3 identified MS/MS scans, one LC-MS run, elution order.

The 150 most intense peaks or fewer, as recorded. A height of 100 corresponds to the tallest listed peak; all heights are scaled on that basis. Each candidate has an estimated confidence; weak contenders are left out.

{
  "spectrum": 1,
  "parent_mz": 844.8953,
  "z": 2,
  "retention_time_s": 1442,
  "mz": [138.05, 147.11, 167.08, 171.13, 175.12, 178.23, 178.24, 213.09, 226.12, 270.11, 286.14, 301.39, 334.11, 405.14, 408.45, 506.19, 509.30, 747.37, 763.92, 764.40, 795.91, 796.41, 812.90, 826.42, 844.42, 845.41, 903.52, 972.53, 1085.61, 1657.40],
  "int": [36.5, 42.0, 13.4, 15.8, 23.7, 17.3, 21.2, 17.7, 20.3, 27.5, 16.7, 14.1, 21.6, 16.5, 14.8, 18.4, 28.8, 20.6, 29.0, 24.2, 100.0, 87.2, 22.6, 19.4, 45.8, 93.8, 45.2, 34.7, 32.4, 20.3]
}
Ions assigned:
147.11 y1
903.52 y8
334.11 b3
405.14 b4
506.19 b5
972.53 y9-H3PO4
1085.61 y10-H3PO4
270.11 b3-CH4SO
795.91 prec-H3PO4^2+
796.41 prec-H3PO4^2+ isotope
Ranking: {"AM[Oxidation]DATLS[Phospho]PTKTETVK": 0.90}
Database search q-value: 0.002 | Precursor neutral mass: 1687.776 Da

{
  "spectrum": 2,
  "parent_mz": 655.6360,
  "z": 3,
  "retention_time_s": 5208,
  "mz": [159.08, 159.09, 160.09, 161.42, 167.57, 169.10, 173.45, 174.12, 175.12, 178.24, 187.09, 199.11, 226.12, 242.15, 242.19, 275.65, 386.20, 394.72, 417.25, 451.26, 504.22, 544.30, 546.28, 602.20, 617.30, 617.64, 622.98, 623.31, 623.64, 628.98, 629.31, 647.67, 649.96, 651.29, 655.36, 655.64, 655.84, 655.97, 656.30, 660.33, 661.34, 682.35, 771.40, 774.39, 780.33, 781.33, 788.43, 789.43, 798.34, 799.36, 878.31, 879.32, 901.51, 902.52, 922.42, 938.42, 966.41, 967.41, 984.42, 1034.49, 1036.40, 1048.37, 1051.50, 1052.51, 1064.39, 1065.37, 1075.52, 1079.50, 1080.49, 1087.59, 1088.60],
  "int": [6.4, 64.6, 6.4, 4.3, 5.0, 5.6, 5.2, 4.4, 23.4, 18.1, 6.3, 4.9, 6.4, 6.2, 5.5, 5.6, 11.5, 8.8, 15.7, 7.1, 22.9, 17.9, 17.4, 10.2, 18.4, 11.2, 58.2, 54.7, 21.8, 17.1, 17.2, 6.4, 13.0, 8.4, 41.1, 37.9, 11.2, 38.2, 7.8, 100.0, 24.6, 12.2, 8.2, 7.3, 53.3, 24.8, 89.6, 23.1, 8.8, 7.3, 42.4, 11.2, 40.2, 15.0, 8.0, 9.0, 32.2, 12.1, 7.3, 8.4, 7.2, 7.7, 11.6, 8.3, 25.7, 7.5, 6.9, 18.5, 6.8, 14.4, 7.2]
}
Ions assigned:
175.12 y1
417.25 y3
546.28 y4
660.33 y5
788.43 y6
394.72 y6^2+
901.51 y7
1087.59 y8
544.30 y8^2+
682.35 y10^2+
602.20 b4
878.31 b6
1064.39 b7
771.40 y6-NH3
386.20 y6-NH3^2+
504.22 b4-H3PO4
651.29 b5-H3PO4
780.33 b6-H3PO4
966.41 b7-H3PO4
1079.50 b8-H3PO4
1036.40 a7
622.98 prec-H3PO4^3+
649.96 prec-NH3^3+
655.64 prec^3+
242.19 internal-LK
159.09 imm W
160.09 imm W isotope
623.31 prec-H3PO4^3+ isotope
623.64 prec-H3PO4^3+ 2nd isotope
655.97 prec^3+ isotope
661.34 y5 isotope
781.33 b6-H3PO4 isotope
789.43 y6 isotope
879.32 b6 isotope
902.52 y7 isotope
967.41 b7-H3PO4 isotope
1088.60 y8 isotope
Ranking: {"RYS[Phospho]DFEWLKNELER": 0.99}
Precursor neutral mass: 1963.886 Da

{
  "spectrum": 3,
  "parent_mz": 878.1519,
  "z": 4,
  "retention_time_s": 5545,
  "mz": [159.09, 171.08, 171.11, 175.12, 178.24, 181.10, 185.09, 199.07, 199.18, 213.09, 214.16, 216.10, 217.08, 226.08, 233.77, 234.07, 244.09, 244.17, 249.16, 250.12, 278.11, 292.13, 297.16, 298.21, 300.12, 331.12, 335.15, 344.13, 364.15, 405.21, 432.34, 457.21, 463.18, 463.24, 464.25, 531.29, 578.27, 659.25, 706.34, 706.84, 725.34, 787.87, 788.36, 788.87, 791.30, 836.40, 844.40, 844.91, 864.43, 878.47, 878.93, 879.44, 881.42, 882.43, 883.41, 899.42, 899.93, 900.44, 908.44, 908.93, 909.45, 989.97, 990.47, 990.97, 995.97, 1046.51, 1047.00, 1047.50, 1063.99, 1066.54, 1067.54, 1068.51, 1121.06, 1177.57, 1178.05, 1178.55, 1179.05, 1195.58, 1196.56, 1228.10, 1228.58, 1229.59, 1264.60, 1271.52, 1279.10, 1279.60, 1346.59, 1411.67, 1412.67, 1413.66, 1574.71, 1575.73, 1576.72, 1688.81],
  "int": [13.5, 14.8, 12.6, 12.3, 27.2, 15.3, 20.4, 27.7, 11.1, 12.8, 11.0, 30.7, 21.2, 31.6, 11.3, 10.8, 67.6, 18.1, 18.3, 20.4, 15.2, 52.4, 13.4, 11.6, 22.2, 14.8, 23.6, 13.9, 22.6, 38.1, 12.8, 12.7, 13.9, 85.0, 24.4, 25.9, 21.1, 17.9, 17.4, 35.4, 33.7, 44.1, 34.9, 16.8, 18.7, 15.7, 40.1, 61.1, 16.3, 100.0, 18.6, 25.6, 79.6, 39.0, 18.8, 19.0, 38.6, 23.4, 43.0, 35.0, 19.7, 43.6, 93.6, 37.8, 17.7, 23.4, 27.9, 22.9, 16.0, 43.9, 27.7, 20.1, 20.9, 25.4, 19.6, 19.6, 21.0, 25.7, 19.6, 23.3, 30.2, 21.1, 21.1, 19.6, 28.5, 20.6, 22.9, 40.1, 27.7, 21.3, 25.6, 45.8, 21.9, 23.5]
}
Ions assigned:
463.24 y3
578.27 y4
725.34 y5
881.42 y7
1066.54 y9
1195.58 y10
1411.67 y12
706.34 y12^2+
1574.71 y13
787.87 y13^2+
844.40 y14^2+
908.44 y15^2+
989.97 y16^2+
1046.51 y17^2+
1177.57 y19^2+
1228.10 y20^2+
244.09 b2
331.12 b3
791.30 b7
899.42 y15-H2O^2+
899.93 y15-NH3^2+
226.08 b2-H2O
659.25 b6-H2O
216.10 a2
199.07 internal-ES-H2O
217.08 internal-ES
250.12 internal-NY-CO
278.11 internal-NY
292.13 internal-YQ
364.15 internal-TDF
405.21 internal-IYQ
464.25 y3 isotope
788.36 y13^2+ isotope
788.87 y13^2+ 2nd isotope
844.91 y14^2+ isotope
882.43 y7 isotope
990.47 y16^2+ isotope
990.97 y16^2+ 2nd isotope
1047.00 y17^2+ isotope
1047.50 y17^2+ 2nd isotope
1067.54 y9 isotope
1412.67 y12 isotope
1413.66 y12 2nd isotope
Ranking: {"NESC[Carbamidomethyl]SVNYTTDFIYQLYSEEGKGVFDC[Carbamidomethyl]RK": 0.90}
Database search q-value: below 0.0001 | Precursor neutral mass: 3508.578 Da

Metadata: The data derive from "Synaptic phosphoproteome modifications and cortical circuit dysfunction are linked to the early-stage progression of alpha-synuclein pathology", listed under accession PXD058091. The sample analysed here came from Mus musculus. Recorded for this sample: strain: C57; material: sensorimotor cortex homogenate; treatment: alpha-synuclein preformed fibrils; time: 3 months post-injection; extract: phosphopeptide enrichment (PolyMAC). Enzyme used for proteolysis: trypsin. The fragmentation method was HCD, and the measurements were made on Orbitrap Fusion Lumos.